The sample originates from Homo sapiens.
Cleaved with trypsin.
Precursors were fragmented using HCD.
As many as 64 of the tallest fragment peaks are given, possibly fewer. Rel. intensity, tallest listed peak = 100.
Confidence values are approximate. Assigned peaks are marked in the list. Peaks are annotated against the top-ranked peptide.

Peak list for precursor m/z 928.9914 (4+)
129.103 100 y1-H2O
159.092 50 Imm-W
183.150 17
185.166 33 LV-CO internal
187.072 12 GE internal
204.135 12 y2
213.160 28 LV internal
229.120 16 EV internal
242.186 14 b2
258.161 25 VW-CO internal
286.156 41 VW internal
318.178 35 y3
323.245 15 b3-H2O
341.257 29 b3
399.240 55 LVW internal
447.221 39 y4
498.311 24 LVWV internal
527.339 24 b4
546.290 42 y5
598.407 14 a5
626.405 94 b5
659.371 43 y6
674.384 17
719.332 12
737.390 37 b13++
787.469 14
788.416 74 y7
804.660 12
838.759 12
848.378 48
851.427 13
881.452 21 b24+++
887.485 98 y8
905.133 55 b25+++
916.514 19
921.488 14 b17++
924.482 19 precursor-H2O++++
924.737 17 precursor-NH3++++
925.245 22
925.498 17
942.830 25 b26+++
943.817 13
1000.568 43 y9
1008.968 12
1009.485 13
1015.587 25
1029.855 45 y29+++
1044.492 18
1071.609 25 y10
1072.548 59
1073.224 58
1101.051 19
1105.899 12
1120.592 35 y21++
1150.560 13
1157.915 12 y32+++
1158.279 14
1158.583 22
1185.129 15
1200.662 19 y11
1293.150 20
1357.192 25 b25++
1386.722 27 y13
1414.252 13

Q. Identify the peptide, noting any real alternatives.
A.
- KLVWVPSDKSGFEPASLKEEVGEEAIVELVENGK [0.99]

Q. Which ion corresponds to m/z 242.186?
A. Assignment for m/z 242.186: b2, i.e. the first 2 residues (KL), charge 1+.